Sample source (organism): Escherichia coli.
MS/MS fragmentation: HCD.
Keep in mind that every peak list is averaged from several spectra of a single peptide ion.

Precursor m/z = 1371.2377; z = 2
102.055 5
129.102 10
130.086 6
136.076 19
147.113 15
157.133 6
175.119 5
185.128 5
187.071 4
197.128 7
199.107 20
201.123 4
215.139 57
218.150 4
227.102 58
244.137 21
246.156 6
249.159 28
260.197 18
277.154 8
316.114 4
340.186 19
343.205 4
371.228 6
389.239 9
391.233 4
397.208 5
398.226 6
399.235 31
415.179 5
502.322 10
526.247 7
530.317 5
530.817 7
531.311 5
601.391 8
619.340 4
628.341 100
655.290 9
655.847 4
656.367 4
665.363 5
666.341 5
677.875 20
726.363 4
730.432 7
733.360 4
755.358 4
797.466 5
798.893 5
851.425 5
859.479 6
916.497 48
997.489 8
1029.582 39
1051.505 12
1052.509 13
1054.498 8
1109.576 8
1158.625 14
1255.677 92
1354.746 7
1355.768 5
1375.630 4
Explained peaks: 147.113 [y1+ +K], 260.197 [y2+ +I], 389.239 [y3+ +E], 502.322 [y4+ +I], 601.391 [y5+ +V], 730.432 [y6+ +E], 859.479 [y7+ +E], 916.497 [y8+ +G], 1029.582 [y9+ +I], 1158.625 [y10+ +E], 1255.677 [y11+ +P], 628.341 [y11++], 1354.746 [y12+ +V], 677.875 [y12++], 227.102 [b2+ +PE], 129.102 [y1-H2O+], 130.086 [y1-NH3+], 371.228 [y3-H2O+], 619.340 [y11-H2O++], 199.107 [a2+], 187.071 [int. GE], 197.128 [int. VP], 316.114 [int. GEE], 340.186 [int. PEI], 397.208 [int. PEIG], 399.235 [int. RIE], 415.179 [int. GEEV], 526.247 [int. PEIGE], 655.290 [int. PEIGEE], 102.055 [immonium E], 1355.768 [y12+ isotope]
Matches:
1. PEM(+15.99)LIELFRIEVPEIGEEVIEIK: probable
Modifications: oxidation on M3
Bonds covered: 13 of 22
Protein match: Transcription termination/antitermination protein NusA (nusA, P0AFF6)
Position in protein: 202-224
Residues whose order the peaks leave open: P1-E2, M3-E11